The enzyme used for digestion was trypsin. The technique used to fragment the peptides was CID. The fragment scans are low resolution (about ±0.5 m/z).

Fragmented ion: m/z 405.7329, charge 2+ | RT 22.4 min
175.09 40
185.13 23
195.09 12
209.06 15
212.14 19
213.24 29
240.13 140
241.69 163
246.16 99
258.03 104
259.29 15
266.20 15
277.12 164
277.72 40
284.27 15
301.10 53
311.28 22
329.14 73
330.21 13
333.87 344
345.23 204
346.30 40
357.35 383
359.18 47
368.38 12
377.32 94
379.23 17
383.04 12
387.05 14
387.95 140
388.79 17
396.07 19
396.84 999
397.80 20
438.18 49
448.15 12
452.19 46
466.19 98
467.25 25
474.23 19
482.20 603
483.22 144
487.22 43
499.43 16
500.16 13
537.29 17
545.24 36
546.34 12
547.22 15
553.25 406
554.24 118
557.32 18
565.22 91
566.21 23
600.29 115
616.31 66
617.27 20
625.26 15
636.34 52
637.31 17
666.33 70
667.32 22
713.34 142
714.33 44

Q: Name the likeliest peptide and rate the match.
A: {"GSLAHVAR": "firm, 99%"}

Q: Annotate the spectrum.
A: [(175.09, "y1+"), (240.13, "b3-H2O+"), (241.69, "y4++"), (246.16, "y2+"), (258.03, "b3+"), (277.12, "y5++"), (301.10, "a4+"), (329.14, "b4+"), (333.87, "y6++"), (345.23, "y3+"), (377.32, "y7++"), (396.84, "parent-H2O++"), (438.18, "a5+"), (466.19, "b5+"), (467.25, "b5+ isotope"), (482.20, "y4+"), (483.22, "y4+ isotope"), (553.25, "y5+"), (554.24, "y5+ isotope"), (565.22, "b6+"), (566.21, "b6+ isotope"), (636.34, "b7+"), (637.31, "b7+ isotope"), (666.33, "y6+"), (667.32, "y6+ isotope")]

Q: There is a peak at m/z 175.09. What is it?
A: What appears at m/z 175.09 is y1+, namely the last residue (R), charge 1+.